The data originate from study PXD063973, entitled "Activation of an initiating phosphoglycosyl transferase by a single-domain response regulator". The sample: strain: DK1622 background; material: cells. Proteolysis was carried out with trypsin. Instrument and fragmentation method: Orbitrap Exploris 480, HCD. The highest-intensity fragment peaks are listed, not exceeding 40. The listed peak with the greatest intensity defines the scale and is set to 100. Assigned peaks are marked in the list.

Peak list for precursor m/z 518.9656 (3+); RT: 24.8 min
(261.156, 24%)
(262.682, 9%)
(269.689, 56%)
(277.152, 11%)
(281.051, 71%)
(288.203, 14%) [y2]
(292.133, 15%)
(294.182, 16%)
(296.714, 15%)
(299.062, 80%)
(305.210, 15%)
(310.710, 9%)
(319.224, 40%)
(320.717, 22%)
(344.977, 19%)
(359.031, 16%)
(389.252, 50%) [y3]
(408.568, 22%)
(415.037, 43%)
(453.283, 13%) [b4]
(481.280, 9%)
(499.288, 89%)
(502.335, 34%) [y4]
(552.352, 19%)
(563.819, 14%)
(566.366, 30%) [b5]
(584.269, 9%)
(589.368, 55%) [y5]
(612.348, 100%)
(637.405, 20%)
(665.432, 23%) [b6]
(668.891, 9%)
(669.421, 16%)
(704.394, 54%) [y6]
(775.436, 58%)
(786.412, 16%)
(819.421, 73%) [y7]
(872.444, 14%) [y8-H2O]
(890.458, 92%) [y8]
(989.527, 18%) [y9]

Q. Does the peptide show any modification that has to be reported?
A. Nope.

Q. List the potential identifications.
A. PKNLLVADDSLTIR
ID confidence: confident

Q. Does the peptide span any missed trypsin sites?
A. Yes; the enzyme missed 1, after K2.

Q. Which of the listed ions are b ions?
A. b4, b5 and b6.

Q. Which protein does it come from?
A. Response regulator (MXAN_4461, Q1D3Z1), residues 2 to 15.